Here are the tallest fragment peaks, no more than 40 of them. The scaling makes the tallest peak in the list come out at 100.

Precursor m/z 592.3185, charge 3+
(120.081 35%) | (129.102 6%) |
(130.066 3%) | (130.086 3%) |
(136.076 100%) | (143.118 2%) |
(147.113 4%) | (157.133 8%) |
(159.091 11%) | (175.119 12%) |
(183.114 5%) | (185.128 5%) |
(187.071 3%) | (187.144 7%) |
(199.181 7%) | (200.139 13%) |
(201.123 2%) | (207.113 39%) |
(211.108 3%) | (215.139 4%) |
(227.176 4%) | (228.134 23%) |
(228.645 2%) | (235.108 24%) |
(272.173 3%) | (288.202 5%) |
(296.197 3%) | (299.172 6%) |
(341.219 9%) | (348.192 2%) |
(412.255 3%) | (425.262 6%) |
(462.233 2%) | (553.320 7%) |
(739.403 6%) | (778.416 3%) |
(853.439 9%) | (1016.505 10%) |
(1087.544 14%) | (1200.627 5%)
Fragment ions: 136.076 (imm Y); 157.133 (internal-AL-CO); 159.091 (imm W); 175.119 (y1); 185.128 (internal-AL); 199.181 (internal-LL-CO); 200.139 (internal-LN-CO); 207.113 (a2); 227.176 (internal-LL); 228.134 (internal-LN); 235.108 (b2); 288.202 (y2); 299.172 (internal-ALN); 341.219 (internal-LNL); 348.192 (b3); 412.255 (internal-ALNL); 425.262 (y3); 462.233 (b4); 553.320 (y4); 739.403 (y5); 853.439 (y6); 1016.505 (y7); 1087.544 (y8); 1200.627 (y9)
Interpretation: YALNLLAYNWQHIR - 0.99
Elemental formula: C84H123N23O20
Monoisotopic mass: 1773.9315 Da
Matched intensity: 79%
Bond coverage: 12 of 13
Precursor neutral mass: 1773.934 Da

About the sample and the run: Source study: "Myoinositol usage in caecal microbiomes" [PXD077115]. Sample from Gallus gallus. Recorded for this sample: material: enrichment culture cell pellet from caecal digesta; treatment: 13C-labelled myo-inositol, 1 mM; dose: 1 mM; time: 8 hour incubation; medium: anaerobic minimal medium, 39 °C. The sample was digested using trypsin. Spectra were recorded on Q Exactive HF using HCD fragmentation.